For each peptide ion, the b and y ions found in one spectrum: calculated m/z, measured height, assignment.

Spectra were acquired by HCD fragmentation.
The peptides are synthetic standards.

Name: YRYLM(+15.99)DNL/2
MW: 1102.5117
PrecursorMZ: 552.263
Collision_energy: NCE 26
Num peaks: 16
132.102 29 y1
246.145 17 y2
298.663 4 b4^2+
320.172 42 b2
361.172 10 y3
372.181 46 b5^2+
429.694 54 b6^2+
483.235 13 b3
486.716 48 b7^2+
508.207 10 y4
596.319 92 b4
743.354 100 b5
784.355 4 y6
858.381 81 b6
940.456 2 y7
972.424 98 b7

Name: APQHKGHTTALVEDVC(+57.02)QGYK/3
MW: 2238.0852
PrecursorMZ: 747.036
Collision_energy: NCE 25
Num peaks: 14
479.746 25 b9^2+
515.265 50 b10^2+
571.807 88 b11^2+
621.341 100 b12^2+
655.287 12 y5
685.862 38 b13^2+
743.376 25 b14^2+
754.355 12 y6
792.910 25 b15^2+
869.382 25 y7
998.425 75 y8
1097.493 50 y9
1210.577 25 y10
1281.614 12 y11

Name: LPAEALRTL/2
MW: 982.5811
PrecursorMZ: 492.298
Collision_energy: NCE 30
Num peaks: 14
132.102 2 y1
211.144 8 b2
233.150 1 y2
282.181 2 b3
389.251 3 y3
411.224 2 b4
426.751 4 b8^2+
435.756 100 y8^2+
482.261 1 b5
502.335 6 y4
573.372 13 y5
702.414 21 y6
773.452 38 y7
870.504 14 y8

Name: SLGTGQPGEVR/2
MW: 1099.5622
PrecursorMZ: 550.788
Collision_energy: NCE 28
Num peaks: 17
175.119 4 y1
201.123 29 b2
258.145 9 b3
274.187 10 y2
279.156 2 y5^2+
359.193 7 b4
416.214 2 b5
422.220 2 y8^2+
450.730 7 y9^2+
460.251 3 y4
507.272 3 y10^2+
544.273 6 b6
557.304 100 y5
685.363 9 y6
742.384 32 y7
843.432 11 y8
900.453 65 y9

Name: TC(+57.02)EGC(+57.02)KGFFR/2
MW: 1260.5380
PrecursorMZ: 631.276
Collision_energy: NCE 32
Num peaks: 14
175.119 47 y1
262.086 49 b2
322.187 6 y2
391.128 10 b3
436.216 14 y7^2+
469.256 9 y3
500.737 16 y8^2+
526.277 49 y4
580.752 66 y9^2+
654.372 26 y5
814.403 22 y6
871.424 95 y7
1000.467 100 y8
1160.498 5 y9

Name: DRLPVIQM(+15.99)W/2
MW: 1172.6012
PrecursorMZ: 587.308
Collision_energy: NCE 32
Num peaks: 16
205.097 32 y1
241.640 1 b4^2+
272.135 13 b2
347.716 8 b6^2+
352.133 55 y2
385.219 16 b3
411.745 12 b7^2+
480.191 9 y3
482.272 3 b4
485.263 11 b8^2+
581.341 86 b5
593.275 4 y4
694.425 100 b6
789.396 5 y6
822.483 86 b7
969.519 30 b8

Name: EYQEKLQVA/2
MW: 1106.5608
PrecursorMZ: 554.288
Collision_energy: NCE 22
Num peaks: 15
189.123 100 y2
293.113 25 b2
317.182 9 y3
408.235 29 y7^2+
421.172 12 b3
430.266 7 y4
460.230 43 b7^2+
489.766 7 y8^2+
509.764 79 b8^2+
550.214 14 b4
558.361 30 y5
687.404 62 y6
791.393 14 b6
815.462 62 y7
919.452 84 b7

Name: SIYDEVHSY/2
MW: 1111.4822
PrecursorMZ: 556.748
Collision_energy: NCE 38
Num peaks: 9
182.081 5 y1
201.123 33 b2
269.113 11 y2
406.172 100 y3
479.214 6 b4
505.241 10 y4
634.283 8 y5
749.310 16 y6
912.373 14 y7

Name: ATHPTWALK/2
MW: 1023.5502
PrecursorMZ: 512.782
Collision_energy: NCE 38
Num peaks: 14
147.113 68 y1
173.092 7 b2
260.197 31 y2
310.151 50 b3
331.234 24 y3
358.211 9 y6^2+
426.740 12 y7^2+
508.251 5 b5
517.313 27 y4
618.361 19 y5
694.331 13 b6
715.414 100 y6
765.368 12 b7
852.473 4 y7

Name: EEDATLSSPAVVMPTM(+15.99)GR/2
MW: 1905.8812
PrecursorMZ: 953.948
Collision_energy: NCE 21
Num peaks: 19
232.140 3 y2
546.204 8 b5
577.276 55 y5
659.288 16 b6
708.317 42 y6
731.873 4 y14^2+
746.320 7 b7
807.385 29 y7
824.905 4 y16^2+
833.352 13 b8
906.454 9 y8
1074.543 100 y10
1100.511 7 b11
1161.575 31 y11
1199.579 14 b12
1248.608 53 y12
1330.620 15 b13
1361.692 17 y13
1462.739 8 y14

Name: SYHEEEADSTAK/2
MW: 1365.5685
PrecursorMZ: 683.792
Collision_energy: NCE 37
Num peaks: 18
147.113 68 y1
218.150 59 y2
319.198 28 y3
388.162 100 b3
406.230 66 y4
481.180 11 b8^2+
517.204 38 b4
521.257 19 y5
558.744 96 y10^2+
592.294 24 y6
646.247 28 b5
721.336 20 y7
775.289 33 b6
846.326 13 b7
850.379 66 y8
979.421 87 y9
1048.385 10 b9
1116.480 24 y10

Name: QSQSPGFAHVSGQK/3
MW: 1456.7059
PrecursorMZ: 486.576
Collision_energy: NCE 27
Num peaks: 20
147.113 6 y1
216.098 8 b2
328.180 8 y6^2+
332.193 2 y3
344.156 1 b3
363.698 5 y7^2+
419.225 10 y4
437.233 4 y8^2+
465.743 15 y9^2+
514.270 100 y10^2+
518.293 11 y5
557.786 43 y11^2+
592.278 1 b12^2+
621.815 3 y12^2+
655.352 10 y6
665.331 5 y13^2+
726.389 8 y7
873.458 2 y8
930.479 5 y9
1027.532 4 y10